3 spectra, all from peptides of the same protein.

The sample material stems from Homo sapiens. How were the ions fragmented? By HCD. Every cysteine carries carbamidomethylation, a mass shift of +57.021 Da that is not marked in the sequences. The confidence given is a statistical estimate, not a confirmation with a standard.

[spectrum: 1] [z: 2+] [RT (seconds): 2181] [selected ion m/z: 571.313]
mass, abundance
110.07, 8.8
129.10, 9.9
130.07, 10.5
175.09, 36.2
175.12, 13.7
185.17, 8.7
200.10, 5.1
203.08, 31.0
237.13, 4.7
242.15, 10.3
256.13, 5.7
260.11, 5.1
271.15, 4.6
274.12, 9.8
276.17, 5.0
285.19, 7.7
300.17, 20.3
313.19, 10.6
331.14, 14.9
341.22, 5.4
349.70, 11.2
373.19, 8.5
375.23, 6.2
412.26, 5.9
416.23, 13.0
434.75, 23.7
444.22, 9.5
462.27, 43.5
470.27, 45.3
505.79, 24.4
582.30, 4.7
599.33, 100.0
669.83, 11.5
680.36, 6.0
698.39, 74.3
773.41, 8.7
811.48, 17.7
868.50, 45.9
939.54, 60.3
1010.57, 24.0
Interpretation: MAAGLVHSVTR - 0.99
Identified fragments: y1 = 175.12, y2 = 276.17, y3 = 375.23, y4 = 462.27, y5 = 599.33, y5²⁺ = 300.17, y6 = 698.39, y6²⁺ = 349.70, y7 = 811.48, y8 = 868.50, y8²⁺ = 434.75, y9 = 939.54, y9²⁺ = 470.27, y10 = 1010.57, y10²⁺ = 505.79, b2 = 203.08, b3 = 274.12, b4 = 331.14, b5 = 444.22, y5-NH3 = 582.30, a2 = 175.09, a5 = 416.23, int(AAG) = 200.10, int(VH) = 237.13, int(AGL) = 242.15, int(AAGL) = 313.19, int(AGLV) = 341.22, imm. H = 110.07

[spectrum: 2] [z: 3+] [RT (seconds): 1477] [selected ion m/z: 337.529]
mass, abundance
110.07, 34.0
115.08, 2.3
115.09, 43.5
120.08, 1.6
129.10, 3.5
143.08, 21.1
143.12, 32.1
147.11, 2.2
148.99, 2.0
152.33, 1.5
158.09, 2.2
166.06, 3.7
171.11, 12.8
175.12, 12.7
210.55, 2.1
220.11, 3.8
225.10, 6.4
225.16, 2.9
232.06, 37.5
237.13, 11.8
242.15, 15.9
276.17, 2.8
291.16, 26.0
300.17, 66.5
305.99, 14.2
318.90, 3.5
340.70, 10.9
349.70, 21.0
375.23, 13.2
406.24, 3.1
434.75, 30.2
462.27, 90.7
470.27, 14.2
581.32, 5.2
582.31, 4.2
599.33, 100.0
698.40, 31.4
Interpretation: AAGLVHSVTR - 0.99
Identified fragments: y1 = 175.12, y2 = 276.17, y3 = 375.23, y4 = 462.27, y5 = 599.33, y5²⁺ = 300.17, y6 = 698.40, y6²⁺ = 349.70, y7²⁺ = 406.24, y8²⁺ = 434.75, y9²⁺ = 470.27, b2 = 143.08, y1-NH3 = 158.09, y5-H2O = 581.32, y5-H2O²⁺ = 291.16, y6-H2O²⁺ = 340.70, a2 = 115.09, int(GL-CO) = 143.12, int(GL) = 171.11, int(HS) = 225.10, int(VH) = 237.13, int(AGL) = 242.15, imm. H = 110.07

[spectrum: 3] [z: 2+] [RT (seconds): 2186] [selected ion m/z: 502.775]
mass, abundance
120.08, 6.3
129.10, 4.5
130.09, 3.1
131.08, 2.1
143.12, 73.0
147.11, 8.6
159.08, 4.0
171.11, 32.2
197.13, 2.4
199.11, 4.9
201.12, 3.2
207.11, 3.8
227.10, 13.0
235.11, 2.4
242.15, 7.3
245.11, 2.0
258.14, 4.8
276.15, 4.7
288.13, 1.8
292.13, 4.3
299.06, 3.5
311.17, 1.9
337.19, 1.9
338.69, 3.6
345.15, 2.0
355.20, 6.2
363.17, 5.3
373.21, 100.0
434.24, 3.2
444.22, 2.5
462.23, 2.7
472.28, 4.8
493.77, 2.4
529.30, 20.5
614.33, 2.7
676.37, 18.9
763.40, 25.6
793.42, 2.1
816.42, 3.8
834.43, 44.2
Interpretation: GIASFGVPEK - 0.99
Identified fragments: y1 = 147.11, y2 = 276.15, y3 = 373.21, y4 = 472.28, y5 = 529.30, y6 = 676.37, y6²⁺ = 338.69, y7 = 763.40, y8 = 834.43, b2 = 171.11, b3 = 242.15, y1-H2O = 129.10, y1-NH3 = 130.09, y2-H2O = 258.14, y3-H2O = 355.20, y8-H2O = 816.42, b4-H2O = 311.17, b7-H2O = 614.33, a2 = 143.12, prec-H2O²⁺ = 493.77, int(AS-CO) = 131.08, int(AS) = 159.08, int(VP) = 197.13, int(PE-CO) = 199.11, int(SF-CO) = 207.11, int(PE) = 227.10, int(SF) = 235.11, int(SFG) = 292.13, int(ASFG) = 363.17, imm. F = 120.08

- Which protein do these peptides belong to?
  Protein Wnt-16 (WNT16, Q9UBV4).

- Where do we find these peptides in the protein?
  GIASFGVPEK (35-44), MAAGLVHSVTR (127-137), AAGLVHSVTR (128-137).

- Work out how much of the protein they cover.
  Coverage: 21 of 365 residues, 6%.